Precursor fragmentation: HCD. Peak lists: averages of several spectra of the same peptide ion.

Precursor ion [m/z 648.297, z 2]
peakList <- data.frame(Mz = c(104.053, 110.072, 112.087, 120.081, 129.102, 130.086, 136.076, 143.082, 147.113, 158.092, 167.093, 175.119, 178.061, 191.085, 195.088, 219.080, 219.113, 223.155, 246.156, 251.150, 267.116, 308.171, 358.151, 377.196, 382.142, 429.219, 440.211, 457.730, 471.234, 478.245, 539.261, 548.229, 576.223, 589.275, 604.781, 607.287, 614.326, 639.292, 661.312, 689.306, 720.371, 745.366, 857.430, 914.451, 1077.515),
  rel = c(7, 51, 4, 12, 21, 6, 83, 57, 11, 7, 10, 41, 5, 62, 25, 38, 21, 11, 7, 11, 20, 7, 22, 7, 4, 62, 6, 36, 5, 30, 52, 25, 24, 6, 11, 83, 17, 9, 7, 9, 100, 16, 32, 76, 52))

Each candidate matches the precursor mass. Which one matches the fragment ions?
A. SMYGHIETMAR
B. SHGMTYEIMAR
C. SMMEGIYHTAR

Best fit: A

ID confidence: 99%
Annotation: 104.05: imm M, 110.07: imm H, 112.09: imm R-NH3, 136.08: imm Y, 158.09: y1-NH3, 167.09: GH-CO internal, 175.12: y1, 191.09: a2, 195.09: GH internal, 219.08: b2, 223.16: HI-CO internal, 246.16: y2, 251.15: HI internal, 308.17: GHI internal, 358.15: YGH internal, 377.20: y3, 382.14: b3, 429.22: y7²⁺, 457.73: y8²⁺, 471.23: YGHI internal, 478.25: y4, 539.26: y9²⁺, 548.23: a5, 576.22: b5, 589.28: y5-H2O, 604.78: y10²⁺, 607.29: y5, 639.29: precursor-H2O²⁺, 661.31: a6, 689.31: b6, 720.37: y6, 857.43: y7, 914.45: y8, 1077.52: y9